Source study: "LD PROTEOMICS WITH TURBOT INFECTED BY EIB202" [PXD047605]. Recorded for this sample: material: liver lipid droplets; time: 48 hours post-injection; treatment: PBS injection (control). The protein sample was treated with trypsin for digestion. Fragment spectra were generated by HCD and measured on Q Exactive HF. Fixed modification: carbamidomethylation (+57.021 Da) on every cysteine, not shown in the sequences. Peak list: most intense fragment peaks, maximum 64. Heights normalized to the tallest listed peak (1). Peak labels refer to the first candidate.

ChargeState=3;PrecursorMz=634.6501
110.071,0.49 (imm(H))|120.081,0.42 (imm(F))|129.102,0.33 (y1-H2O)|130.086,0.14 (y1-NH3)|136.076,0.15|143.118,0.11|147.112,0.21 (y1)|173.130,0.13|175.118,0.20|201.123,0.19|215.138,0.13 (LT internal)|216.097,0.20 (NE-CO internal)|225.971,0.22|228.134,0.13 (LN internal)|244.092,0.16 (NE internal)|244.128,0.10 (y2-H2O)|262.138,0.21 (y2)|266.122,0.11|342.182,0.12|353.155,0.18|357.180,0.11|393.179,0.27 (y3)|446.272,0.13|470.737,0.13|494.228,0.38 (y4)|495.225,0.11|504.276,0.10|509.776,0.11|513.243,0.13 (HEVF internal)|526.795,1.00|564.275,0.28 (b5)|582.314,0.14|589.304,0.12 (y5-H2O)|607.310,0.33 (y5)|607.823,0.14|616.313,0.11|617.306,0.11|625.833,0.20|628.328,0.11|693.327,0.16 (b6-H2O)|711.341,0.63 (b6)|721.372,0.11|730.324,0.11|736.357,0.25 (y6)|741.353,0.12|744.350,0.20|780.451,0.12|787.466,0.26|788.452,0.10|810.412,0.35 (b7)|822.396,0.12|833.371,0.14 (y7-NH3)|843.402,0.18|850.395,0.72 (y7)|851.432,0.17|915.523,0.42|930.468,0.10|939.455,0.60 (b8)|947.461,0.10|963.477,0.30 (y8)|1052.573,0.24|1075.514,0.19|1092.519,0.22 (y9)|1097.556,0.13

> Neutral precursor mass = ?
1900.928 Da [(m/z − 1.00728) × 3].

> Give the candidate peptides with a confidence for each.
TPHEVFVELNELTMDK 99%

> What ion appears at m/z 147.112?
m/z 147.112 represents y1, namely the last residue (K), charge 1+.

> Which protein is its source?
Anion exchange protein (F2P81_021842, A0A6A4S198), residues 310 to 325; number of other genes with the same peptide: 2.

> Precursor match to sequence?
Calculated m/z: 634.6486; error: +2.3 ppm.